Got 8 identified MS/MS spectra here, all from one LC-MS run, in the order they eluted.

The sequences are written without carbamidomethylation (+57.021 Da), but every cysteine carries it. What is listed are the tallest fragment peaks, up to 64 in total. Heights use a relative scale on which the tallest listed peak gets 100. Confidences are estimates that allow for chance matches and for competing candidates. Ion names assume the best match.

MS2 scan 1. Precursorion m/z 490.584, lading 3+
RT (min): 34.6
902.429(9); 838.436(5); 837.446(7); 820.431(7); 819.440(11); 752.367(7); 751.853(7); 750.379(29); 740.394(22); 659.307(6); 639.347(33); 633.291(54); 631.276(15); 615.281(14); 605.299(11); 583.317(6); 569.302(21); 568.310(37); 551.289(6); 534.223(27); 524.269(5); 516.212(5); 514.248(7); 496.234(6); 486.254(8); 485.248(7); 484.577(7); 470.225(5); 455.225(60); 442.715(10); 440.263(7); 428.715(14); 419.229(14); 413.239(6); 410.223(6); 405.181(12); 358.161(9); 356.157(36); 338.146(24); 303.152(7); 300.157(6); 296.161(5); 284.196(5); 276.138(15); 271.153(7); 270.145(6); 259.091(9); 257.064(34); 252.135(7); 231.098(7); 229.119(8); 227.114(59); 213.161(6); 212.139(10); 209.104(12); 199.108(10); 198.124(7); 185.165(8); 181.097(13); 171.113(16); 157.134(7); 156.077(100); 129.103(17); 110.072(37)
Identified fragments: y1 +H (156.077), y2 +A (227.114), y3 +E (356.157), y4 +V (455.225), y5 +L (568.310), y6 +A (639.347), y7 +T (740.394), y8 +P (837.446), y8(2+) (419.229), b2 +M[Oxidation]K (276.138), b3 +E (405.181), b4 +E (534.223), b5 +V (633.291), b8 +PTA (902.429), y2-H2O (209.104), y3-H2O (338.146), y8-H2O (819.440), y8-H2O(2+) (410.223), b2-CH4SO (212.139), b4-CH4SO (470.225), b4-H2O (516.212), b5-H2O (615.281), b8-CH4SO (838.436), b8-H2O(2+) (442.715), a5 (605.299), precursor-H2O(3+) (484.577), PT-CO internal (171.113), PT-H2O internal (181.097), LV-CO internal (185.165), PT internal (199.108), LV internal (213.161), EV internal (229.119), EE-CO internal (231.098), PTA-H2O internal (252.135), EE internal (259.091), PTA internal (270.145), ALV internal (284.196), VEA internal (300.157), EEV internal (358.161), ALVE internal (413.239), KEEV internal (486.254), immonium H (110.072)
Rank 1: M[Oxidation]KEEVPTALVEAH [0.99]
Explained intensity: 77%
Species: Homo sapiens
Precursor neutral mass: 1468.730 Da
Residues whose order the peaks leave open: M1-K2

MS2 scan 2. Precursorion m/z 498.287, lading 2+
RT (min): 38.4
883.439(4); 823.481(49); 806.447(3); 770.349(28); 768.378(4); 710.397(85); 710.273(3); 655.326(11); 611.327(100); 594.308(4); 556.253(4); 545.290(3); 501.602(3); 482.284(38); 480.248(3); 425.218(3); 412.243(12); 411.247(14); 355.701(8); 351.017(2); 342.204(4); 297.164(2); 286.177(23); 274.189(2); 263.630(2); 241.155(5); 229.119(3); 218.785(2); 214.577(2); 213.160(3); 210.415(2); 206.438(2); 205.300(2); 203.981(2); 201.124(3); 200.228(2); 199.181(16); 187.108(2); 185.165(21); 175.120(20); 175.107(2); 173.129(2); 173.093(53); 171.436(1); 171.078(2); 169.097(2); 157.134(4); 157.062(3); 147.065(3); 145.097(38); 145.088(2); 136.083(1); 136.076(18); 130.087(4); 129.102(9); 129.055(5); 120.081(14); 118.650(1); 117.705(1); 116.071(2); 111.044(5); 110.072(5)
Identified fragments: y1 +R (175.120), y2 +V (274.189), y3 +H (411.247), y4 +A (482.284), y5 +E (611.327), y6 +V (710.397), y6(2+) (355.701), y7 +L (823.481), y7(2+) (412.243), b2 +TA (173.093), b3 +L (286.177), y5-H2O(2+) (297.164), y7-NH3 (806.447), a2 (145.097), LV-CO internal (185.165), VE-CO internal (201.124), LV internal (213.160), VE internal (229.119), LVE internal (342.204), immonium H (110.072)
Rank 1: TALVEAHVR [0.99]
Explained intensity: 72%
Species: Homo sapiens
Precursor neutral mass: 994.559 Da
Residues whose order the peaks leave open: T1-A2

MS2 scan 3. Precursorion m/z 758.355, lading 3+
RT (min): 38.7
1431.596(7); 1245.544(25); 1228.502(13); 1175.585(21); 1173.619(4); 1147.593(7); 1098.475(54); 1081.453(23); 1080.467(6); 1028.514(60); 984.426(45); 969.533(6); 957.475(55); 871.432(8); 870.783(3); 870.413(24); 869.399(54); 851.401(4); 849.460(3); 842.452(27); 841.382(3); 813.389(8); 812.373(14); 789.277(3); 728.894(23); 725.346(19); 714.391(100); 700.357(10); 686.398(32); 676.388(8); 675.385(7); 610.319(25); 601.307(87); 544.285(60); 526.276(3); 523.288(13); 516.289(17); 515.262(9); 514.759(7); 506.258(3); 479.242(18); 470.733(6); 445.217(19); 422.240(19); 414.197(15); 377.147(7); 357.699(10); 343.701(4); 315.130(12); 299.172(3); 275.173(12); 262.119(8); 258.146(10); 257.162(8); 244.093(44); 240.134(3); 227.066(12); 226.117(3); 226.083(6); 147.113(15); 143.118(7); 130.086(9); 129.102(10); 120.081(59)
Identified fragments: y1 +K (147.113), y2 +Q (275.173), y3 +F (422.240), y4 +T (523.288), y5 +S (610.319), y6 +D (725.346), y7 +S (812.373), y8 +G (869.399), y9 +D (984.426), y10 +N (1098.475), y11 +F (1245.544), y13 +DA (1431.596), b4 (445.217), b5 +V (544.285), b6 +G (601.307), b7 +I (714.391), b7(2+) (357.699), b8 +Q (842.452), b9 +D (957.475), b9(2+) (479.242), b10 +A (1028.514), b10(2+) (514.759), b11 +F (1175.585), y1-H2O (129.102), y1-NH3 (130.086), y2-H2O (257.162), y2-NH3 (258.146), y4-NH3 (506.258), y8-H2O (851.401), y10-H2O (1080.467), y10-NH3 (1081.453), y11-NH3 (1228.502), b5-H2O (526.276), b9-NH3(2+) (470.733), a5 (516.289), a7 (686.398), a11 (1147.593), QD internal (244.093), FN internal (262.119), GIQ internal (299.172), QDA internal (315.130), FND internal (377.147), GIQD internal (414.197), immonium F (120.081), b10(2+) isotope (515.262)
Rank 1: RSNSVGIQDAFNDGSDSTFQK [0.99]
Explained intensity: 88%
Species: Homo sapiens
Precursor neutral mass: 2272.043 Da
Residues whose order the peaks leave open: R1-S4

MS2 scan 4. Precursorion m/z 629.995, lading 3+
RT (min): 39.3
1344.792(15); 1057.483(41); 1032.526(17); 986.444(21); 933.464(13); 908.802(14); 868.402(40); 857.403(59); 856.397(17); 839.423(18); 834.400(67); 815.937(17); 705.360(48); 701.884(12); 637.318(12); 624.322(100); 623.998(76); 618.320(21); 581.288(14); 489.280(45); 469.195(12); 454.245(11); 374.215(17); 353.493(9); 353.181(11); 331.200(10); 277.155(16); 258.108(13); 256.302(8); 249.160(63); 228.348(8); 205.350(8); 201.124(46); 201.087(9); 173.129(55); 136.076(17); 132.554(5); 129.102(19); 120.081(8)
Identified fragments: y4 (489.280), y5 +E (618.320), y6 +S (705.360), y6(2+) (353.181), y7 +E (834.400), y8 +V (933.464), y9 +V (1032.526), y10(2+) +E (581.288), y12(2+) +LK (701.884), y14(2+) +EV (815.937), b2 +QE (258.108), y1-H2O (129.102), b4-NH3 (469.195), b7-NH3 (839.423), precursor-H2O(3+) (623.998), precursor-NH3(3+) (624.322)
Rank 1: QEEVLKEVVESEGERK [0.99]
Explained intensity: 50%
Species: Homo sapiens
Precursor neutral mass: 1886.963 Da
Residues whose order the peaks leave open: Q1-E2, E3-V4, L5-K6, G13-K16

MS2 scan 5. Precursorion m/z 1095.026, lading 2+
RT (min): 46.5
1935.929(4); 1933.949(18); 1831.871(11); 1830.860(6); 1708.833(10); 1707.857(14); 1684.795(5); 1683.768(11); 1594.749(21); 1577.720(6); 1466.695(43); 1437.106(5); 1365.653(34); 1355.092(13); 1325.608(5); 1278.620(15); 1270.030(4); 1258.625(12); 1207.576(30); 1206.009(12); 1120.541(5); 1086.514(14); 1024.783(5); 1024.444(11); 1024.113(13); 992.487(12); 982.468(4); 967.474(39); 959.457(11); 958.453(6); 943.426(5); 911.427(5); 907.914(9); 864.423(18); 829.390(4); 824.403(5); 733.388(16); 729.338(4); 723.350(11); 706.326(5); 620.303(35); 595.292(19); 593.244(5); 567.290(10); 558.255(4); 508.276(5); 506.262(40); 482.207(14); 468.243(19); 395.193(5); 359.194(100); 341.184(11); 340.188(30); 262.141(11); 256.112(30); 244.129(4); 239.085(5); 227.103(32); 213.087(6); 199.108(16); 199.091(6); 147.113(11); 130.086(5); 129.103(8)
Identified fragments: y1 +K (147.113), y2 +D (262.141), y3 +P (359.194), y4 +F (506.262), y5 +N (620.303), y6 +L (733.388), y7 +M (864.423), y8 +Q (992.487), y9 +Q (1120.541), y10 +S (1207.576), y11 +A (1278.620), y12 +S (1365.653), y13 +T (1466.695), y14 +Q (1594.749), b16 (1830.860), y1-H2O (129.103), y1-NH3 (130.086), y2-H2O (244.129), y3-H2O (341.184), y10-H2O(2+) (595.292), y14-NH3 (1577.720), precursor-NH3(2+) (1086.514), TP internal (199.108), PD internal (213.087), b16 isotope (1831.871)
Rank 1: [Carbamyl]-PKTPQQTSASQQMLNFPDK [0.90]
Explained intensity: 54%
Species: Homo sapiens
Precursor neutral mass: 2188.037 Da
Residues whose order the peaks leave open: P1-Q5

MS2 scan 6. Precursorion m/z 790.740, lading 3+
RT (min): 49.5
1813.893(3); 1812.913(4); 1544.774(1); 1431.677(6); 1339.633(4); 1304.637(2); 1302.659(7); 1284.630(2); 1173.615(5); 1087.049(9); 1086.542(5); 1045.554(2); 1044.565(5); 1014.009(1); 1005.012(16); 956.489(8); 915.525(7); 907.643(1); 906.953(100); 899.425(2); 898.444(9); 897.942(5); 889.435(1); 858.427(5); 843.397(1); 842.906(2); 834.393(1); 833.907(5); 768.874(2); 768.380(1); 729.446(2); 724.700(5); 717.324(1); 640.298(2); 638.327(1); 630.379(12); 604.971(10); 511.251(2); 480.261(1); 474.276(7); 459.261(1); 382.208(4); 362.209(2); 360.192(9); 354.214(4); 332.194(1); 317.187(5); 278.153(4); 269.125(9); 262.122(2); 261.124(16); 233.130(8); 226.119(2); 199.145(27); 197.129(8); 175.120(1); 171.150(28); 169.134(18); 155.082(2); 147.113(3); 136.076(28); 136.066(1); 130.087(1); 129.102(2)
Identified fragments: y1 +K (147.113), y2 +M (278.153), y4 +PV (474.276), y5 +R (630.379), y6 +V (729.446), y7 +W (915.525), y8 +E (1044.565), y9 +E (1173.615), y10 +E (1302.659), y11 +E (1431.677), y12 +L (1544.774), y14(2+) +GN (858.427), y15 +P (1812.913), y15(2+) (906.953), y16(2+) +V (956.489), y17(2+) +P (1005.012), y18(2+) +Y (1086.542), y18(3+) (724.700), b2 +VV (199.145), b3 +Y (362.209), b4 +P (459.261), y1-H2O (129.102), y1-NH3 (130.087), y2-NH3 (261.124), y3-NH3 (360.192), y10-H2O (1284.630), y15-H2O(2+) (897.942), y15-NH3(2+) (898.444), a2 (171.150), PG internal (155.082), PV-CO internal (169.134), PV internal (197.129), PGN internal (269.125), PGNL internal (382.208), PGNLE internal (511.251), PGNLEE internal (640.298), immonium Y (136.076), y18(2+) isotope (1087.049)
Rank 1: VVYPVPGNLEEEEWVRPVMK [0.90]
Explained intensity: 85%
Species: Homo sapiens
Precursor neutral mass: 2369.198 Da
Residues whose order the peaks leave open: G7-N8, P17-V18

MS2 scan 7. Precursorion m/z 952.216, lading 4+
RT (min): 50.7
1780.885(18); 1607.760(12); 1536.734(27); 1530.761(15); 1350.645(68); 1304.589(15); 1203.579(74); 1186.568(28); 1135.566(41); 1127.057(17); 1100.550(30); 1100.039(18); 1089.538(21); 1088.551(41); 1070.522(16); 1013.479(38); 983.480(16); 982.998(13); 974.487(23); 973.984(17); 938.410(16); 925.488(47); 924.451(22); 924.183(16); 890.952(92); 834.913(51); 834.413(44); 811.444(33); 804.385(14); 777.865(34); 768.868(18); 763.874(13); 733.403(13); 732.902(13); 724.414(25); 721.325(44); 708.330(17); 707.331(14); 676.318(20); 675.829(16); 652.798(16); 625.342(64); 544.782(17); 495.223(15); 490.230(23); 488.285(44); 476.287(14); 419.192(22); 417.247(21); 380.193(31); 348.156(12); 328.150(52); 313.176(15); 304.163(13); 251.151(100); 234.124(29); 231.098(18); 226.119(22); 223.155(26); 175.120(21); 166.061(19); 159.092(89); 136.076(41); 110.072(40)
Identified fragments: y1 +R (175.120), y2 +E (304.163), y3 +I (417.247), y4 +A (488.285), y5 +H (625.342), y5(2+) (313.176), y6 +V (724.414), y7 +S (811.444), y8 +N (925.488), y9 +Y (1088.551), y9(2+) (544.782), y10 +D (1203.579), y11 +F (1350.645), y11(2+) (675.829), y12 +W (1536.734), y12(2+) (768.868), y13 +A (1607.760), y13(2+) (804.385), y17(2+) (1013.479), b2 +LH (251.151), b3 +E (380.193), b4 +D (495.223), b6 +NV (708.330), b11 (1304.589), b11(2+) (652.798), b12(2+) +H (721.325), b13(2+) +I (777.865), b14(2+) +I (834.413), b15 +I (1780.885), b15(2+) (890.952), b17(2+) +PS (982.998), b19(2+) +YA (1100.039), b20(2+) +A (1135.566), b17-H2O(2+) (973.984), b17-NH3(2+) (974.487), b20-NH3(2+) (1127.057), a2 (223.155), TE internal (231.098), PSY internal (348.156), PSYA internal (419.192), PSYAA internal (490.230), immonium H (110.072), immonium Y (136.076), immonium W (159.092), b14(2+) isotope (834.913), b19(2+) isotope (1100.550)
Rank 1: LHEDNVTEQTHHIIIPSYAAWFDYNSVHAIER [0.99]
Explained intensity: 81%
Species: Homo sapiens
Precursor neutral mass: 3804.835 Da
Residues whose order the peaks leave open: L1-H2, N5-V6, T7-H11, P16-S17, Y18-A19

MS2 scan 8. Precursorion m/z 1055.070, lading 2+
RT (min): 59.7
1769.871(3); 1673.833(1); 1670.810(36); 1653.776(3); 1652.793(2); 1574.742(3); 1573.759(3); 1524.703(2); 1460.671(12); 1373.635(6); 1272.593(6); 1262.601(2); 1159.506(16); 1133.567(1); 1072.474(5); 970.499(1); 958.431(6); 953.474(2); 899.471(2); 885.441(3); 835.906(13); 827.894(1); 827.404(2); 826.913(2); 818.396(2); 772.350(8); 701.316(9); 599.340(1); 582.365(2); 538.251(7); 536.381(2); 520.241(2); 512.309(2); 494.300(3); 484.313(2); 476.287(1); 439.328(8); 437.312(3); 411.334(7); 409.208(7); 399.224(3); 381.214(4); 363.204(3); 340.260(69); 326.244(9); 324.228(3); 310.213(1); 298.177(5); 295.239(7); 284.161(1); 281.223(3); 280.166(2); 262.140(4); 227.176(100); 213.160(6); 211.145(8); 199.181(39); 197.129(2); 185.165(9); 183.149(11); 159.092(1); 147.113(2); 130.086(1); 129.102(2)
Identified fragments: y1 +K (147.113), y2 +D (262.140), y3 +F (409.208), y4 +E (538.251), y5 +Y (701.316), y6 +A (772.350), y7 +W (958.431), y8 +N (1072.474), y9 +S (1159.506), y10 +L (1272.593), y11 +T (1373.635), y12 +S (1460.671), y13 +L (1573.759), y14 +P (1670.810), y14(2+) (835.906), y15 +V (1769.871), y15(2+) (885.441), b2 +LI (227.176), b3 +I (340.260), b4 +V (439.328), b5 +P (536.381), y1-H2O (129.102), y1-NH3 (130.086), y4-H2O (520.241), y14-H2O (1652.793), y14-NH3 (1653.776), a2 (199.181), a4 (411.334), PL-CO internal (183.149), IV-CO internal (185.165), VP internal (197.129), PL internal (211.145), IV internal (213.160), PLS-H2O internal (280.166), PLS internal (298.177), IVP internal (310.213), IIV internal (326.244), PLST internal (399.224), PLSTL internal (512.309), PLSTLS internal (599.340), immonium W (159.092)
Rank 1: LIIVPLSTLSNWAYEFDK [0.99]
Explained intensity: 89%
Species: Homo sapiens
Precursor neutral mass: 2108.125 Da
Residues whose order the peaks leave open: none

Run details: Source species: Homo sapiens. Fragmentation mode: HCD.